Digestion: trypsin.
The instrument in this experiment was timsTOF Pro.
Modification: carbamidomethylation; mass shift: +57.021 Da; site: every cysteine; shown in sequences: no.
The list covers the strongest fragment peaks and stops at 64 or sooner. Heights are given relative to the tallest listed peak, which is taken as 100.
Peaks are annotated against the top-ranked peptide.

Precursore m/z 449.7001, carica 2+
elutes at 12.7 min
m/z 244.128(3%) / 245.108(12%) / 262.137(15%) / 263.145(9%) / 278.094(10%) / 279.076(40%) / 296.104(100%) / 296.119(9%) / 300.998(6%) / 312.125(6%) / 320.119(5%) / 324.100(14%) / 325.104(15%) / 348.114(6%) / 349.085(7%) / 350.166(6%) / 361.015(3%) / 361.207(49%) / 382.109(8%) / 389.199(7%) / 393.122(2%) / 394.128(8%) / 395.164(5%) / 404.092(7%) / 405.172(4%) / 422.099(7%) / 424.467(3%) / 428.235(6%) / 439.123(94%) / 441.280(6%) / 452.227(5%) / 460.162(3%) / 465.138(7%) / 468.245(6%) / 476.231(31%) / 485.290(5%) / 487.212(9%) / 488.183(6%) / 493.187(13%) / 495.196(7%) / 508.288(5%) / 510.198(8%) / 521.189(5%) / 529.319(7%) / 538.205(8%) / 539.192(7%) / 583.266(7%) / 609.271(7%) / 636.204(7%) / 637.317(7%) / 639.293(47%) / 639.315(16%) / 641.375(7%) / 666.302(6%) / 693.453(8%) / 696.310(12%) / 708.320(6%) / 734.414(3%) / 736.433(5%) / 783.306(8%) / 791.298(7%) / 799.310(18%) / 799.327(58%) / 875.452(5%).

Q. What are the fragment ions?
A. y2-18 (244.128) | y2-17 (245.108) | y2 (262.137) | y3 (361.207) | int. CYD (439.123) | y4 (476.231) | int. YDVD (493.187) | a4 (510.198) | b4 (538.205) | y5 (639.293) | y6 (799.327)

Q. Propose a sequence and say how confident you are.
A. {"VCYDVDK": "99%"}

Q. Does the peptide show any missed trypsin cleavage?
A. None were missed.

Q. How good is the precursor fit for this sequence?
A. The computed m/z is 449.7024; the error is therefore -5.1 ppm.

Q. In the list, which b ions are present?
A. b4.